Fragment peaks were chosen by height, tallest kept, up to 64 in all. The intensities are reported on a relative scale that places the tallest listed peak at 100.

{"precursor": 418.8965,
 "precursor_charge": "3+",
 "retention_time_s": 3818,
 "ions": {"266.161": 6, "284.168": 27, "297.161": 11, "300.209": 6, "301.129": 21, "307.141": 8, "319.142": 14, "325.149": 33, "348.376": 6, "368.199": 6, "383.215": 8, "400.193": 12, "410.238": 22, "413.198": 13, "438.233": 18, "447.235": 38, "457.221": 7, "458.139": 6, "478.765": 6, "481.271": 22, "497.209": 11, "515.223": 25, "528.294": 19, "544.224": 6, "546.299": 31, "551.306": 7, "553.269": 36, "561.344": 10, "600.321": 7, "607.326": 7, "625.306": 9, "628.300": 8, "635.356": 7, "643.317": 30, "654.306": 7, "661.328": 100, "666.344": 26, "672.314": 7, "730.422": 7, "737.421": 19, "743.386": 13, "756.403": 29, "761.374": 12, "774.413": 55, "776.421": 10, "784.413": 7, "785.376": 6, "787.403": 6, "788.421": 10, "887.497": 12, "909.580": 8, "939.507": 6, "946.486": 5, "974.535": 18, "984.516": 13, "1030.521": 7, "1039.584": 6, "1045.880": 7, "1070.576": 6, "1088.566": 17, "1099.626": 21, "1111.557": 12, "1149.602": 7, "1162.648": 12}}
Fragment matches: no assignments
Shortlist: none found
Neutral mass: 1253.668 Da

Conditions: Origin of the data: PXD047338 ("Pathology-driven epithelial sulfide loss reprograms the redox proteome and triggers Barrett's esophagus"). The sample under study is from Homo sapiens. Proteolysis was carried out with trypsin. These spectra were measured on timsTOF Pro 2.